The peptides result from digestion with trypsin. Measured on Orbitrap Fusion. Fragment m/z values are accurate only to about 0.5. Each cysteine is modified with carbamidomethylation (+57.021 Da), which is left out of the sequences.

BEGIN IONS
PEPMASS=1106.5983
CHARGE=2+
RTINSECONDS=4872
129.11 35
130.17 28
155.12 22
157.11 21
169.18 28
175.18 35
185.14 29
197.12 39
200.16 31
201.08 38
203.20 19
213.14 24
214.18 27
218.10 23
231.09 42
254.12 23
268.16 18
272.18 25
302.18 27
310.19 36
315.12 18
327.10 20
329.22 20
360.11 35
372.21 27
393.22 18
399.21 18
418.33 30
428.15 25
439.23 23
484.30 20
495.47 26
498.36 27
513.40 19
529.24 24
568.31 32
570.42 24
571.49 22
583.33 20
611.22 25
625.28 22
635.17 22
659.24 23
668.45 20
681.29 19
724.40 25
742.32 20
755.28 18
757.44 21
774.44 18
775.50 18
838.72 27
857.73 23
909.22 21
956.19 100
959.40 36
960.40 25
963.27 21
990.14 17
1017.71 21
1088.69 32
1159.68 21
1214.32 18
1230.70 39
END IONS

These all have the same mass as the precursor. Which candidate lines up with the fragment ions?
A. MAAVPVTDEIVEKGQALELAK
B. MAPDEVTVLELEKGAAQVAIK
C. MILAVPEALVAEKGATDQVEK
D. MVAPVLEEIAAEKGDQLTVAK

Result: D, MVAPVLEEIAAEKGDQLTVAK. Count the b and y ions that match: 2 for A, 3 for B, 1 for C and 15 for D.

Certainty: 99%
Peak labels: 956.19 is y18^2+, 231.09 is b2, 1230.70 is y12, 959.40 is y9, 129.11 is y1-H2O, 1088.69 is y10, 200.16 is y2-H2O, 418.33 is y4, 302.18 is b3, 498.36 is b5, 960.40 is y9 13C, 611.22 is b6, 213.14 is b2-H2O, 659.24 is y6, 218.10 is y2, 1159.68 is y11, 757.44 is y7-NH3, 583.33 is a6, 203.20 is a2, 513.40 is y5-H2O, 774.44 is y7, 399.21 is b4